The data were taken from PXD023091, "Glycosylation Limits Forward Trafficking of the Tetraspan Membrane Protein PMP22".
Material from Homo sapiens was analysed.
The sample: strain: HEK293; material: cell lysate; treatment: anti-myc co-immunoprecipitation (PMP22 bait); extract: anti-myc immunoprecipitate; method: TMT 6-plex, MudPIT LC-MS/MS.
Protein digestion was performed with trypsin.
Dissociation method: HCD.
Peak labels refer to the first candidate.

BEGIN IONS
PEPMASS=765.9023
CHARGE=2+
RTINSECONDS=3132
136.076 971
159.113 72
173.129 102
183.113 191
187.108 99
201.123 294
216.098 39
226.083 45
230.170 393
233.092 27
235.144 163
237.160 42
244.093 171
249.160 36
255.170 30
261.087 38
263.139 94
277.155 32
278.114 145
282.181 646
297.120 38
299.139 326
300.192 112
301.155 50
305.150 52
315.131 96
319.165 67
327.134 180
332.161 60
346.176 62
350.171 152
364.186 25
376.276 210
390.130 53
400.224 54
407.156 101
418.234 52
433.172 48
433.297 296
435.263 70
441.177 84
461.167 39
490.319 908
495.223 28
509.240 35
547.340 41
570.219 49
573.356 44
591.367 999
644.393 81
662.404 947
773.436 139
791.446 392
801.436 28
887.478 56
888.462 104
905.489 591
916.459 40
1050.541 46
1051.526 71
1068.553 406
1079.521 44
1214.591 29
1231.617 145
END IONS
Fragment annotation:
- y1, 376.28
- y2, 433.30
- y3, 490.32
- y4, 591.37
- y5, 662.40
- y6, 791.45
- y7, 905.49
- y8, 1068.55
- y9, 1231.62
- b2, 201.12
- b3, 300.19
- y4-H2O, 573.36
- y5-H2O, 644.39
- y6-H2O, 773.44
- y7-H2O, 887.48
- y7-NH3, 888.46
- y8-H2O, 1050.54
- y8-NH3, 1051.53
- y9-NH3, 1214.59
- b2-H2O, 183.11
- b3-H2O, 282.18
- a2, 173.13
- SV-CO internal, 159.11
- SV internal, 187.11
- TGG internal, 216.10
- NE-H2O internal, 226.08
- VY-CO internal, 235.14
- NE internal, 244.09
- VY internal, 263.14
- YN internal, 278.11
- NEA-H2O internal, 297.12
- YY-CO internal, 299.14
- NEA internal, 315.13
- YY internal, 327.13
- SVY-H2O internal, 332.16
- SVY internal, 350.17
- YNE internal, 407.16
- YYN internal, 441.18
- YYNE internal, 570.22
- immonium Y, 136.08
- whole tag, 230.17
Candidate sequences:
1. ISVYYNEATGGK[+229.1629], probability 99%
Precursor mass error: -1.8 ppm
Backbone bonds with an ion: 10 of 11
Source protein: Tubulin beta chain (TUBB, P07437)
Observed mass: 1529.790 Da
Residues whose order the peaks leave open: I1-S2